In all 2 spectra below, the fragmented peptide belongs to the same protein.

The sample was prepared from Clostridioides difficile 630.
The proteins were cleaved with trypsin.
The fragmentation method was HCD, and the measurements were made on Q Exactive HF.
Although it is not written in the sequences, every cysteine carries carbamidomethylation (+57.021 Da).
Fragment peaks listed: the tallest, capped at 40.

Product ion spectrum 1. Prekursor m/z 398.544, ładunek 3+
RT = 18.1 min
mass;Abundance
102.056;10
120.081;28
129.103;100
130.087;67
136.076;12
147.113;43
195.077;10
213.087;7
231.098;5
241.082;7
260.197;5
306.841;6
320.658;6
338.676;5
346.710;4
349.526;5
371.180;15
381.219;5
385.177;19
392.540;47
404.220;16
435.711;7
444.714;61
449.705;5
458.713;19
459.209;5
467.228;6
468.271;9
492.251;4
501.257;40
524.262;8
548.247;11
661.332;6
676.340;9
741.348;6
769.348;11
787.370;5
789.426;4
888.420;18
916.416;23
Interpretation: EEKDREFIK (confidence 0.99)
Peak assignments: 102.056 [a1], 120.081 [imm. F], 129.103 [y1-H2O], 130.087 [y1-NH3], 147.113 [y1], 231.098 [a2], 241.082 [b2-H2O], 260.197 [y2], 320.658 [b5-H2O²⁺], 346.710 [y5²⁺], 385.177 [b6-H2O²⁺], 392.540 [precursor-H2O³⁺], 404.220 [y6²⁺], 458.713 [b7-H2O²⁺], 459.209 [b7-NH3²⁺], 468.271 [y7²⁺], 524.262 [b8²⁺], 548.247 [internal DREF], 769.348 [b6-H2O], 787.370 [b6], 789.426 [y6-H2O], 916.416 [b7-H2O]

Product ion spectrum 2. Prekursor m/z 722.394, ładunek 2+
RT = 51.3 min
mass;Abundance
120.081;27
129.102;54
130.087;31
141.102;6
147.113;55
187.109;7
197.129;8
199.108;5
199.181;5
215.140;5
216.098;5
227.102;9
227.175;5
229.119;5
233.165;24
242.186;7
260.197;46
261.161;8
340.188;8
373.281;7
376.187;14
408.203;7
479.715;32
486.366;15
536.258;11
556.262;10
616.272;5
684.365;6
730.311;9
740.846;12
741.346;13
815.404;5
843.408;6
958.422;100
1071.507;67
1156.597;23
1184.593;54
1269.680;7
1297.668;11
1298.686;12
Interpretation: SQRDENIDLIIK (confidence 0.99)
Peak assignments: 129.102 [y1-H2O], 130.087 [y1-NH3], 147.113 [y1], 199.181 [internal LI-CO], 216.098 [b2], 227.175 [internal LI], 229.119 [internal ID], 242.186 [y2-H2O], 260.197 [y2], 373.281 [y3], 479.715 [b8²⁺], 486.366 [y4], 536.258 [b9²⁺], 616.272 [b5], 730.311 [b6], 958.422 [b8], 1071.507 [b9], 1156.597 [a10], 1184.593 [b10], 1269.680 [a11], 1297.668 [b11]

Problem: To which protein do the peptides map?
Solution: Dihydroorotase (pyrC, Q18C47).

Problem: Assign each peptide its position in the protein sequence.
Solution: SQRDENIDLIIK (14-25), EEKDREFIK (311-319).

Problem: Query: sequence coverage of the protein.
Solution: Of the 421 residues in the protein, the peptides cover 21, or 5%.